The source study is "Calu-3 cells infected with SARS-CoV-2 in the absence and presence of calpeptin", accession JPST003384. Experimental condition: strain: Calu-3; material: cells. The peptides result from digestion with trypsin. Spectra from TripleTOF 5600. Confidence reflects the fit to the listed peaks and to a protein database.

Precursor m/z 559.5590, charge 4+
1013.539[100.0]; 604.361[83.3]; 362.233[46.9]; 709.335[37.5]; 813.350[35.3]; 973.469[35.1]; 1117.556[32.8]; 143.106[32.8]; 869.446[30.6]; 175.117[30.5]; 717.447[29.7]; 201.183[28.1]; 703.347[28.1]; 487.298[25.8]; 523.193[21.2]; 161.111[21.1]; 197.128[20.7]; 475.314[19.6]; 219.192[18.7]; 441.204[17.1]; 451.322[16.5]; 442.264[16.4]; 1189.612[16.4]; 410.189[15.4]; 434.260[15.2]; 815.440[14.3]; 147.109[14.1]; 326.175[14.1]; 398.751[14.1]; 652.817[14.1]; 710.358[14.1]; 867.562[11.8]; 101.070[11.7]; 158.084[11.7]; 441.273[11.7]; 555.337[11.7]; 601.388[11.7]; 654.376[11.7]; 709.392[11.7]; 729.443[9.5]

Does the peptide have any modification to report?
Yes. What should be reported: an iTRAQ 8-plex tag on the N-terminus.

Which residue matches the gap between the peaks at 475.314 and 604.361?
The match is glutamate (E): gap 129.047, residue mass 129.043.

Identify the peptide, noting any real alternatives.
[iTRAQ8plex]-GIEILTDMSRPVELSDR [high]

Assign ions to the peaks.
y1 175.117
b1 362.233
b2 475.314
b3 604.361
y11^2 652.817
y12^2 703.347
b4 717.447
y7 815.440
y10 1189.612

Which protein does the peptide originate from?
T-complex protein 1 subunit delta (CCT4, P50991), residues 144 to 160.